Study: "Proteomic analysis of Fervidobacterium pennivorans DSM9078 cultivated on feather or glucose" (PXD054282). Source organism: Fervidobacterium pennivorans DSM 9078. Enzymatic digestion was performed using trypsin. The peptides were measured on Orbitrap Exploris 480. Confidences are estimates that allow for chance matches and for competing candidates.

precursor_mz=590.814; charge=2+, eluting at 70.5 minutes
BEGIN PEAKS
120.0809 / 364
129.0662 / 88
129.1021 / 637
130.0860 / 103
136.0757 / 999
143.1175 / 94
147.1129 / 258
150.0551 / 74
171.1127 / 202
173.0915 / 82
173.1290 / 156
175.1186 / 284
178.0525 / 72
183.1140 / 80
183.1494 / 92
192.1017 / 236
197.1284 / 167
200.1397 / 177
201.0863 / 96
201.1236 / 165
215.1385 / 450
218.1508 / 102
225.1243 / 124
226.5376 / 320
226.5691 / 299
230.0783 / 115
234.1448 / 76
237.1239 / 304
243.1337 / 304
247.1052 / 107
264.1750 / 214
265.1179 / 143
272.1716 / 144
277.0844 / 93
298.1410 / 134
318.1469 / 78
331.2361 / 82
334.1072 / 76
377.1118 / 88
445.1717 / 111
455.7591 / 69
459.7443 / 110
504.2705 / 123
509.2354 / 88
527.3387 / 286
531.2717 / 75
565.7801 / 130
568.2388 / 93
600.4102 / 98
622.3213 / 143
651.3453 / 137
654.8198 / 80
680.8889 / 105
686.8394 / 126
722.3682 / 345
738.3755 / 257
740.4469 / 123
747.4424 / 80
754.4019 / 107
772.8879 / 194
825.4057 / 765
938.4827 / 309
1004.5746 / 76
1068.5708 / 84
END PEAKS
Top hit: ELISSFSLER (confidence 99%)
Modifications: none | Molecular formula: C52H85N13O18 | Taxon: Fervidobacterium pennivorans | Order not fixed by the main ion series: E1-L2, S7-E9
Identified fragments: y1 at 175.1186 | y4 at 504.2705 | y5 at 651.3453 | y6 at 738.3755 | y7 at 825.4057 | y8 at 938.4827 | b2 at 243.1337 | b2-H2O at 225.1243 | a2 at 215.1385 | F immonium at 120.0809